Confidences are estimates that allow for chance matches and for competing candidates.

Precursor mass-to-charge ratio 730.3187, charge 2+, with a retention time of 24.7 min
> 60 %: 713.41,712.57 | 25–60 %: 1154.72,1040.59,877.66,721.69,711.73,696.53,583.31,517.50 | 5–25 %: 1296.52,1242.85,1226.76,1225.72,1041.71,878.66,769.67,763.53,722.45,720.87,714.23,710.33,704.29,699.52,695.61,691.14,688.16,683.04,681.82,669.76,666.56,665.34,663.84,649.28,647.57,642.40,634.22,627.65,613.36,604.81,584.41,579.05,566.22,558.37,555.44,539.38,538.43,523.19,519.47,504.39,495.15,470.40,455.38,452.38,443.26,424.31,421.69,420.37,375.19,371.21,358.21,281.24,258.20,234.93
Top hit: YAANYNEDETAAK 99%
Mods: none; Precursor mass error: -2.4 ppm; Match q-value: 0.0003; From protein: DUF5703 domain-containing protein (SAMN02745229_00849, A0A1M5V3B9); Species: Butyrivibrio fibrisolvens; Measured neutral mass: 1458.623 Da; Residues the ladder does not order: E7-D8, E9-A11, A12-K13
Fragment assignments: b_4 at 420.37, y_5 at 519.47, a_5 at 555.44, b_5 at 583.31, b_5+i at 584.41, y_11^2 at 613.36, y_12^2 at 649.28, prec-H2O^2 at 721.69, y_7 at 763.53, y_8 at 877.66, y_8+i at 878.66, y_9 at 1040.59, y_9+i at 1041.71, y_10 at 1154.72, y_11 at 1225.72, y_11+i at 1226.76, b_11 at 1242.85

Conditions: Proteins were subjected to digestion with trypsin. Fragmentation type: CID. Low-resolution MS/MS; allow 0.5 m/z on fragment masses.